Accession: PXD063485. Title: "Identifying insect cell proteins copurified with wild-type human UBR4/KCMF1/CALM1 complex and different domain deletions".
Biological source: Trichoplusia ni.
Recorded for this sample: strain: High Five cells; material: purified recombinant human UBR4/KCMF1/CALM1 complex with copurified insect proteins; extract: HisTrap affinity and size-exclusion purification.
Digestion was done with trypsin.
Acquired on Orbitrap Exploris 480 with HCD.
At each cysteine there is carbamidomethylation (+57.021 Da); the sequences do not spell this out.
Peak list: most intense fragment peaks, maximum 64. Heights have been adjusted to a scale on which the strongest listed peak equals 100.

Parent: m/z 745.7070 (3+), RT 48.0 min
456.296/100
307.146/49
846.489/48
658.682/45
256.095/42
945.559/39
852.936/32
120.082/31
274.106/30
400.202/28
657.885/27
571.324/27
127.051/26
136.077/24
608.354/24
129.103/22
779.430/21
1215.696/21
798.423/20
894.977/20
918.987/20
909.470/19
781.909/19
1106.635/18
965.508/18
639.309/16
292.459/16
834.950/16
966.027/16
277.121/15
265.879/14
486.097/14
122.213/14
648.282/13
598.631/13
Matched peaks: y(4) = 456.296; y(5) = 571.324; y(7) = 846.489; y(8) = 945.559; y(11) = 1215.696; y(11)++ = 608.354; y(12)++ = 657.885; y(14)++ = 779.430; b(3) = 274.106; y(15)-NH3++ = 834.950; b(2)-H2O = 127.051; b(3)-H2O = 256.095; internal-EF = 277.121; Imm-F = 120.082
Candidates: {"GSEFEQNEVGNVVFKDPIAR": "90%"}
PTMs: none
Theoretical neutral mass: 2234.0968 Da
Precursor mass error: +1.1 ppm
Share of listed intensity explained: 51%
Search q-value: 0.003
Source protein: Kinesin-like protein KIF20B isoform X1 (LOC113499871, A0A7E5W7P1)
Taxon: Trichoplusia ni
Neutral mass: 2234.099 Da
Residues whose order the peaks leave open: G1-E3, F4-Q6, N7-E8, G10-V12, F14-K15, P17-R20